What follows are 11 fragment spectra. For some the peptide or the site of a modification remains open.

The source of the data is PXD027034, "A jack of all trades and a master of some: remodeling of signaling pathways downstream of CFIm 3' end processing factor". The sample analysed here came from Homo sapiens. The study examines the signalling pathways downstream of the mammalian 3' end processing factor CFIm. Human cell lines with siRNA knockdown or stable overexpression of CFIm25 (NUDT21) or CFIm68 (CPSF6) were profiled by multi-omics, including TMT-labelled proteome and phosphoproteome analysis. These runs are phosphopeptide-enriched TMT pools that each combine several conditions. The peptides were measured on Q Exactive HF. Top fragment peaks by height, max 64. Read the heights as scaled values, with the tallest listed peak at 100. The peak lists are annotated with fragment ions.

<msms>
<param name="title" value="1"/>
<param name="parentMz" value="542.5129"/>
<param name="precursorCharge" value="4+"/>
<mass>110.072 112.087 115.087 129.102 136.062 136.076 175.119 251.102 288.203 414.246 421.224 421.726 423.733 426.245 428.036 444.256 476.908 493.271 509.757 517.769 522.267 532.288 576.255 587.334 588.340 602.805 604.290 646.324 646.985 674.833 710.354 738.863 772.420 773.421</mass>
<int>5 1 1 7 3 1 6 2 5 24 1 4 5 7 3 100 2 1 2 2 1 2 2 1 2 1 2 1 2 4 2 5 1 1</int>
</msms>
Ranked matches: no peptide assigned

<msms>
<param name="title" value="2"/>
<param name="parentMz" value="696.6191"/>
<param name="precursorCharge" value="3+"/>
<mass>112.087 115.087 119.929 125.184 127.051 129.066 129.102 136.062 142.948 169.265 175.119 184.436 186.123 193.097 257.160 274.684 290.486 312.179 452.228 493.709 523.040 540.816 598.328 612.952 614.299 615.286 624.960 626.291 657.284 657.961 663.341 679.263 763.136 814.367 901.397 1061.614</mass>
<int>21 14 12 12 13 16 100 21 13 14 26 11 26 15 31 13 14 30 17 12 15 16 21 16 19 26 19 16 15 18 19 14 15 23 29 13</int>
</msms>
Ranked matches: unidentified

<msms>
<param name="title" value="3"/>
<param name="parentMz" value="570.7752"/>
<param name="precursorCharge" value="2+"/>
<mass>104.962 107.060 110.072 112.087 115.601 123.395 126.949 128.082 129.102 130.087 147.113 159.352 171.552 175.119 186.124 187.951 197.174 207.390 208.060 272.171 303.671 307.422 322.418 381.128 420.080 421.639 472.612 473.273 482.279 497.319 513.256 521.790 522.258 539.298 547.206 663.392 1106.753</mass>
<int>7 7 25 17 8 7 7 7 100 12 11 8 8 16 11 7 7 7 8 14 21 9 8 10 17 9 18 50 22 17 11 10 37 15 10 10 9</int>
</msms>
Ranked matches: unknown

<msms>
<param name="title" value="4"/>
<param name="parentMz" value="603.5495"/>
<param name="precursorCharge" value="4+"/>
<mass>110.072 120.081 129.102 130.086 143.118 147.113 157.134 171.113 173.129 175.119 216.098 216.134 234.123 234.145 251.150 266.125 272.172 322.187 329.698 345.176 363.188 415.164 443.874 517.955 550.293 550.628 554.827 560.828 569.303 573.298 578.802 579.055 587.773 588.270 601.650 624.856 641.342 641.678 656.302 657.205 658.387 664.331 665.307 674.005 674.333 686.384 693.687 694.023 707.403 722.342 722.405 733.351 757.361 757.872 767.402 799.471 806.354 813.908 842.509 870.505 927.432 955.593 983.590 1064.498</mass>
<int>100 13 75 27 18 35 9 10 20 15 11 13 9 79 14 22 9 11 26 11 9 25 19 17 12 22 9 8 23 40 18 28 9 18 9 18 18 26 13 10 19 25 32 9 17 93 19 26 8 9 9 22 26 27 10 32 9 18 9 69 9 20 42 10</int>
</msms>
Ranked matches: no reliable match

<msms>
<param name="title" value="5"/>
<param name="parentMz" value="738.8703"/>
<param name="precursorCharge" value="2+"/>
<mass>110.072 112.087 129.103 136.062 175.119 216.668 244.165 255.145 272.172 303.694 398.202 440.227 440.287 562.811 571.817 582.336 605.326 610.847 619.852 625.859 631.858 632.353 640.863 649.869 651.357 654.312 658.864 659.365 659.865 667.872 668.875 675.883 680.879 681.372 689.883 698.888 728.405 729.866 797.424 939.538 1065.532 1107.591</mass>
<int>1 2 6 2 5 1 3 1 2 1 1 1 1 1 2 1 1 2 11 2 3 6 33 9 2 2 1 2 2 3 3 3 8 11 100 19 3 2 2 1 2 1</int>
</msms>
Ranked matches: no peptide assigned

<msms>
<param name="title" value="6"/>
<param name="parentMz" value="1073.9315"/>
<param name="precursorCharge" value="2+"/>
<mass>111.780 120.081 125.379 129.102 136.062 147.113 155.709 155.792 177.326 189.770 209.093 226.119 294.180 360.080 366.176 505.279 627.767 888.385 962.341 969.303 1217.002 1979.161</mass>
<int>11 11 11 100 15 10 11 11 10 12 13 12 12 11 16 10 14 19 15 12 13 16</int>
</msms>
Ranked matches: none found

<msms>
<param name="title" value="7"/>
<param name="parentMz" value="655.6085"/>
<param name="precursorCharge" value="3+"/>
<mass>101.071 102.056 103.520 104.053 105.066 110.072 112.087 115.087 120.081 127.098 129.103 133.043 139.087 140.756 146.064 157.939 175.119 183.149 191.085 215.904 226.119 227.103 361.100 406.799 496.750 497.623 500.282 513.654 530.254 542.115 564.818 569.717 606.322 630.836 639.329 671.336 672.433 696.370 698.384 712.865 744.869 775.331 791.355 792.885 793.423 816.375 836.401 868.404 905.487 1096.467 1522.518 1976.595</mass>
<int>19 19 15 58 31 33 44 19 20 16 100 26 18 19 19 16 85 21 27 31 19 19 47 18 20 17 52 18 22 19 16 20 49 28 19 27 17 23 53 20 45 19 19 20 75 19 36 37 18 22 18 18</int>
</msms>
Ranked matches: no peptide assigned

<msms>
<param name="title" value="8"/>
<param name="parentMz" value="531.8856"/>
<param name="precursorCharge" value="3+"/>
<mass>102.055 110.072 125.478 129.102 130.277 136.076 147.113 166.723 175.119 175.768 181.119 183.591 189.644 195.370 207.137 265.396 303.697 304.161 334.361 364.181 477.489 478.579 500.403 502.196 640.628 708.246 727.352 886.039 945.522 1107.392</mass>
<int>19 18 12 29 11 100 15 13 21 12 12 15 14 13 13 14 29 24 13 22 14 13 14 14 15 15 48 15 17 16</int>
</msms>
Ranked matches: unassigned

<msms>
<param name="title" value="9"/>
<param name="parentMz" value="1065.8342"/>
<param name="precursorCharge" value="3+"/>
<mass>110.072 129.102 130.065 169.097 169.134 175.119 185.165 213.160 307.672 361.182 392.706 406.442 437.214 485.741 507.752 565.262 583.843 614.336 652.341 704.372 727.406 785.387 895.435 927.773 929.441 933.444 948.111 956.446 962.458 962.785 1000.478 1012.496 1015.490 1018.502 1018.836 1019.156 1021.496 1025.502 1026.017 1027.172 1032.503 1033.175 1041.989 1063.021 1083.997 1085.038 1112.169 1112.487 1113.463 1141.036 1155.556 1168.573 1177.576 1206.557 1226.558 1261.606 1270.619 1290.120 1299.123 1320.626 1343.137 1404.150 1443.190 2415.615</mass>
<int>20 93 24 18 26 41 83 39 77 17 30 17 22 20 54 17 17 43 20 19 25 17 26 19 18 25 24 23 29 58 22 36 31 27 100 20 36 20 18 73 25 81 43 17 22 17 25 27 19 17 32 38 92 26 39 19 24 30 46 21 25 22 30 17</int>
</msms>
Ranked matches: no confident match

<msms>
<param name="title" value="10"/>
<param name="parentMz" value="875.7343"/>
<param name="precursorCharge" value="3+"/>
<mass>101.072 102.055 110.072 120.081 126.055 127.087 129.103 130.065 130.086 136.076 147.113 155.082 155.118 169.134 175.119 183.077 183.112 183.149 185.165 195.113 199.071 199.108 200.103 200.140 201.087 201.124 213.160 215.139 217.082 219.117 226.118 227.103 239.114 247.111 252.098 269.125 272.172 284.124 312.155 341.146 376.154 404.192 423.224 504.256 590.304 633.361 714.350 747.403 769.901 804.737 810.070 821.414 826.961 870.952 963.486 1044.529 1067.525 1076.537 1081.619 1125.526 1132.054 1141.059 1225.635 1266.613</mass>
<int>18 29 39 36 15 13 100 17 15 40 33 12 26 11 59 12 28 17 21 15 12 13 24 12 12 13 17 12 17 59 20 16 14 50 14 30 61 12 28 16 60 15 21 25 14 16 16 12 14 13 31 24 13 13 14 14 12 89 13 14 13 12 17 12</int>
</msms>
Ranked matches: no confident match

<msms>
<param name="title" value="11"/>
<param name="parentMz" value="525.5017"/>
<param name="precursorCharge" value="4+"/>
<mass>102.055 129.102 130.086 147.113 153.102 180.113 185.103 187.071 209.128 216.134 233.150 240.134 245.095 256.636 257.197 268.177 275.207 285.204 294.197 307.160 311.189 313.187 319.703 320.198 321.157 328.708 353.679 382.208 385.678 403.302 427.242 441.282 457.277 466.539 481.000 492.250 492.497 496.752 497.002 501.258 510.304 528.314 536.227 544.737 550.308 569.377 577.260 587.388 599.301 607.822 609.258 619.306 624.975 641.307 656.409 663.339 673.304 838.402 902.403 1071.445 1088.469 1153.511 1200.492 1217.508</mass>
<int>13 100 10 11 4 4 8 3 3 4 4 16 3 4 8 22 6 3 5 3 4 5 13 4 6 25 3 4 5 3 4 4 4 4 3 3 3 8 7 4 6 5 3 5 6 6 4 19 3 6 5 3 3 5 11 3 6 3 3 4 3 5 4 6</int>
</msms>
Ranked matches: no reliable match